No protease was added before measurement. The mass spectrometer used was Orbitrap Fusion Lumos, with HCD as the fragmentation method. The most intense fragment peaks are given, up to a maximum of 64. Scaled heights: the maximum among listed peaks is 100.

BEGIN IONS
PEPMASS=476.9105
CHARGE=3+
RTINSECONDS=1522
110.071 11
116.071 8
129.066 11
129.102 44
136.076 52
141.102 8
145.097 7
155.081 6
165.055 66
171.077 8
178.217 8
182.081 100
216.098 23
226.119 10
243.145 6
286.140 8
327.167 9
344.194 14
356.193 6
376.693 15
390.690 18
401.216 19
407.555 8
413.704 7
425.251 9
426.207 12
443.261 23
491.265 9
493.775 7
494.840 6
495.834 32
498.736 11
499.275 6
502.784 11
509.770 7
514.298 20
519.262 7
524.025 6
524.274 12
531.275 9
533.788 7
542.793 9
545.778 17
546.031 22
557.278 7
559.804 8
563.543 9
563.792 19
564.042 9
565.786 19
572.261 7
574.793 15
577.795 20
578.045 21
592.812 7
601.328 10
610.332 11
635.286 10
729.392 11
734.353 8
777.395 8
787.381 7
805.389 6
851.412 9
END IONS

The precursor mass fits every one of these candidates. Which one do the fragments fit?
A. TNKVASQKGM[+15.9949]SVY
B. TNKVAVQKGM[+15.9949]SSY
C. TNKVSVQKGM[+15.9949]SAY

A: TNKVASQKGM[+15.9949]SVY. Tally of matched b and y ions: 9 for A, 5 for B and 4 for C.

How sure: very high
Assignments: 182.081 is y1; 216.098 is b2; 344.194 is b3; 443.261 is b4; 514.298 is b5; 601.328 is b6; 729.392 is b7; 531.275 is b10 2+; 574.793 is b11 2+; 327.167 is b3-NH3; 425.251 is b4-H2O; 356.193 is b7-H2O 2+; 565.786 is b11-H2O 2+; 401.216 is internal-SQKG; 136.076 is immonium Y